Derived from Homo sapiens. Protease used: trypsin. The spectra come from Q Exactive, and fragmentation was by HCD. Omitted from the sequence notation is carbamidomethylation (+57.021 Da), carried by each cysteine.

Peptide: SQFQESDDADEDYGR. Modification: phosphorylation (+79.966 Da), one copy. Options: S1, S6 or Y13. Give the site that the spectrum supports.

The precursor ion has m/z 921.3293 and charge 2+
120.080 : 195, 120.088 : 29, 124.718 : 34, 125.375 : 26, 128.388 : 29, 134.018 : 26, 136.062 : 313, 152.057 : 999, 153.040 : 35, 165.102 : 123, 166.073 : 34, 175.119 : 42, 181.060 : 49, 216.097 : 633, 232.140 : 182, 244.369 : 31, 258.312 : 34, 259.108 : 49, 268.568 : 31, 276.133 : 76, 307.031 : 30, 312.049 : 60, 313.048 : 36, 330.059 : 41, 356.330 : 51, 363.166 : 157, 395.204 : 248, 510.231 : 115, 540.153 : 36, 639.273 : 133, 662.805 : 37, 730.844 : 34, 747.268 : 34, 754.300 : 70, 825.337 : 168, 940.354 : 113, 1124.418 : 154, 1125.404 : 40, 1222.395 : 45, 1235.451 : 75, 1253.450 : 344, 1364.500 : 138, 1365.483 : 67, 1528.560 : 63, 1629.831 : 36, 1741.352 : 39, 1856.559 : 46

Compatible with b2 at 216.097, b3 at 363.166 and y10 at 1222.395: S6. Not compatible: S1. Looking at y3 at 395.204, y5 at 639.273 and y7 at 825.337, the match is with S6, not with Y13. Modification site S6, peptide SQFQES(+79.97)DDADEDYGR.

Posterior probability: 0.99
Peak assignments: 120.080 imm F, 175.119 y1, 216.097 b2, 232.140 y2, 276.133 internal QF, 363.166 b3, 395.204 y3, 510.231 y4, 639.273 y5, 754.300 y6, 825.337 y7, 1124.418 y10-H3PO4, 1222.395 y10, 1253.450 y11-H3PO4